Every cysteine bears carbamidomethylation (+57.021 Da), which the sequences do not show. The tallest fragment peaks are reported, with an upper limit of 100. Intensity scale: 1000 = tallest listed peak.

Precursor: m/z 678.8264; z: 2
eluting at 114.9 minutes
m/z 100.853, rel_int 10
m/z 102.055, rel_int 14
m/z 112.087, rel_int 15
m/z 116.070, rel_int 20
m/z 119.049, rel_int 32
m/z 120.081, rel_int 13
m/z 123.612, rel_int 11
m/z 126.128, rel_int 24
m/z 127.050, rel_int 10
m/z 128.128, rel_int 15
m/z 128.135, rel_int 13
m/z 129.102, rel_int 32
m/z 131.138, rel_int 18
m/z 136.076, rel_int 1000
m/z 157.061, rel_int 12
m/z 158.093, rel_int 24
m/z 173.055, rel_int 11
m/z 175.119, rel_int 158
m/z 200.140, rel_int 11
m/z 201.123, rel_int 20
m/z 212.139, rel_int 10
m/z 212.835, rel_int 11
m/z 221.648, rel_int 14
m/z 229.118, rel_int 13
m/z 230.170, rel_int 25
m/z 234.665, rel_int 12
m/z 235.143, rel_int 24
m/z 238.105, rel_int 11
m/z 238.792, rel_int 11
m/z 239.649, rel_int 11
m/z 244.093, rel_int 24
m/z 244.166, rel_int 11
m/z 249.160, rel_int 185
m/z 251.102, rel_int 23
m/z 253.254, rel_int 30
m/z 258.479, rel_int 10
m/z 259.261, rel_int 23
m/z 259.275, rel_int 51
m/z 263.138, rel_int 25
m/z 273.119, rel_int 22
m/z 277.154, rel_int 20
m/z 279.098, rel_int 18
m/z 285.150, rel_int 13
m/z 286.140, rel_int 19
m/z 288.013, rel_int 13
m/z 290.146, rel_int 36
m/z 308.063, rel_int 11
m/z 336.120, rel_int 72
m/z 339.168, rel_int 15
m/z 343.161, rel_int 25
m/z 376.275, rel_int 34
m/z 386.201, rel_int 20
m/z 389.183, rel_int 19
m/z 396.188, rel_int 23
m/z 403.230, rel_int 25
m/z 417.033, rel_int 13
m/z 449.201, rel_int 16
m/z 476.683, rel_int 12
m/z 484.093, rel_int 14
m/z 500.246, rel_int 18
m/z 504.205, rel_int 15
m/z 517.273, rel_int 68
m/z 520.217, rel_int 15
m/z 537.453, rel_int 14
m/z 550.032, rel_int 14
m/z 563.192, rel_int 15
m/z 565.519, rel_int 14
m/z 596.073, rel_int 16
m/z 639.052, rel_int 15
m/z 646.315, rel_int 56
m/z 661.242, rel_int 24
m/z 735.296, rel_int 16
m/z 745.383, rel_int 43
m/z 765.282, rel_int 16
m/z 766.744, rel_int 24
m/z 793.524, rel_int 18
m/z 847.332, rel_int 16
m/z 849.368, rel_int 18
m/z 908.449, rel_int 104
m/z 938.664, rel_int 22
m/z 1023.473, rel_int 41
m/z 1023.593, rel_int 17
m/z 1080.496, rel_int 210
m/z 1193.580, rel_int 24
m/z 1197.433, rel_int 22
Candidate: YLGDYVENLDR (confidence 0.99)
PTMs: none
Intensity explained: 72%
Backbone bonds with an ion: 10 of 10
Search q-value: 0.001
Measured neutral mass: 1355.638 Da
What each peak is: immonium E 102.055, immonium R-NH3 112.087, immonium Y 136.076, y1-NH3 158.093, int. GD 173.055, y1 175.119, int. VE-CO 201.123, int. VE 229.118, int. YV-CO 235.143, int. EN 244.093, a2 249.160, int. DY-CO 251.102, int. YV 263.138, y2-NH3 273.119, b2 277.154, int. DY 279.098, int. LGD 286.140, y2 290.146, int. GDY 336.120, int. VEN 343.161, y3-NH3 386.201, y3 403.230, b4 449.201, y4-NH3 500.246, y4 517.273, y5 646.315, y6 745.383, y7 908.449, y8 1023.473, y9 1080.496, y10 1193.580

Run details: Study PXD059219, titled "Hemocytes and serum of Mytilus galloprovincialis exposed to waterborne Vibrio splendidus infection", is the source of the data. The specimen is from Mytilus galloprovincialis. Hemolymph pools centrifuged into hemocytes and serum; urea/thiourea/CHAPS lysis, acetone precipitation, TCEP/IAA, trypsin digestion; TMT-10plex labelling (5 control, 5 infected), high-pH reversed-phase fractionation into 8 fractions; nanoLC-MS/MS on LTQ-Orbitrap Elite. The sample: run type: fraction series; material: hemocytes; tmt mix: 5 control and 5 Vibrio splendidus infected pools; fraction: high pH fraction 1. Digestion: trypsin. Analysis was carried out on LTQ Orbitrap Elite.